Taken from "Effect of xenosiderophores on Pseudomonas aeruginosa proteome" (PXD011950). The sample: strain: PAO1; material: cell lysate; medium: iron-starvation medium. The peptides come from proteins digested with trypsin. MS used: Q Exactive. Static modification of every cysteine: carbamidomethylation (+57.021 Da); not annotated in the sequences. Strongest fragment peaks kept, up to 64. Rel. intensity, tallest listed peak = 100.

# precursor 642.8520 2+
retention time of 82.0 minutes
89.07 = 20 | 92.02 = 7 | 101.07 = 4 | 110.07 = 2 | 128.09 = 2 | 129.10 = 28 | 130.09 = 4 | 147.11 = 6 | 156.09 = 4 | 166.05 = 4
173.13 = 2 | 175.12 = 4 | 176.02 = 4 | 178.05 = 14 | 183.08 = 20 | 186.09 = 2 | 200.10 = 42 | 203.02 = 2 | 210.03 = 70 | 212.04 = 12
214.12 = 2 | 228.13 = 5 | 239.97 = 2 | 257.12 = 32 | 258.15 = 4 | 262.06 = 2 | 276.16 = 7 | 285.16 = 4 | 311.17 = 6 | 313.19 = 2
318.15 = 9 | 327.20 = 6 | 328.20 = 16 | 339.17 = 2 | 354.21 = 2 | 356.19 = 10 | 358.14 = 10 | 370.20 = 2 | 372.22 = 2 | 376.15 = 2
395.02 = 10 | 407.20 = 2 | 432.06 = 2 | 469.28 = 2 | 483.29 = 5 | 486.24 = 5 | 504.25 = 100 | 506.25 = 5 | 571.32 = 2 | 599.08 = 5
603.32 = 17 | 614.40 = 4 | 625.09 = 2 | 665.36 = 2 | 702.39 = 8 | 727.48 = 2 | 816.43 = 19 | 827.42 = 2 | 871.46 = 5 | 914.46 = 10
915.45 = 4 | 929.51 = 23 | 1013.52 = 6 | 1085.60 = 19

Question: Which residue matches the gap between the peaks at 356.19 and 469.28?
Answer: The residue mass of leucine or isoleucine (L/I) is 113.08, which matches the gap of 113.09.

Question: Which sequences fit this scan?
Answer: AQGVINVVPMEK
Estimated confidence: high, 99%

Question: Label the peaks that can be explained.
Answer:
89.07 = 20 [?] | 92.02 = 7 [?] | 101.07 = 4 [imm Q] | 110.07 = 2 [?] | 128.09 = 2 [?] | 129.10 = 28 [y1-H2O] | 130.09 = 4 [y1-NH3] | 147.11 = 6 [y1] | 156.09 = 4 [?] | 166.05 = 4 [?]
173.13 = 2 [?] | 175.12 = 4 [?] | 176.02 = 4 [?] | 178.05 = 14 [?] | 183.08 = 20 [b2-NH3] | 186.09 = 2 [int QG] | 200.10 = 42 [b2] | 203.02 = 2 [?] | 210.03 = 70 [?] | 212.04 = 12 [?]
214.12 = 2 [int NV] | 228.13 = 5 [int IN] | 239.97 = 2 [?] | 257.12 = 32 [b3] | 258.15 = 4 [y2-H2O] | 262.06 = 2 [?] | 276.16 = 7 [y2] | 285.16 = 4 [int QGV] | 311.17 = 6 [?] | 313.19 = 2 [int NVV]
318.15 = 9 [?] | 327.20 = 6 [int VIN] | 328.20 = 16 [a4] | 339.17 = 2 [b4-NH3] | 354.21 = 2 [?] | 356.19 = 10 [b4] | 358.14 = 10 [int PME] | 370.20 = 2 [?] | 372.22 = 2 [?] | 376.15 = 2 [?]
395.02 = 10 [?] | 407.20 = 2 [y3] | 432.06 = 2 [?] | 469.28 = 2 [b5] | 483.29 = 5 [?] | 486.24 = 5 [y4-H2O] | 504.25 = 100 [y4] | 506.25 = 5 [?] | 571.32 = 2 [?] | 599.08 = 5 [?]
603.32 = 17 [y5] | 614.40 = 4 [?] | 625.09 = 2 [?] | 665.36 = 2 [b7-NH3] | 702.39 = 8 [?] | 727.48 = 2 [?] | 816.43 = 19 [y7] | 827.42 = 2 [?] | 871.46 = 5 [?] | 914.46 = 10 [?]
915.45 = 4 [?] | 929.51 = 23 [y8] | 1013.52 = 6 [?] | 1085.60 = 19 [y10]

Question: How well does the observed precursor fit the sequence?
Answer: The calculated m/z equals 642.8527; accordingly, the error equals -1.0 ppm.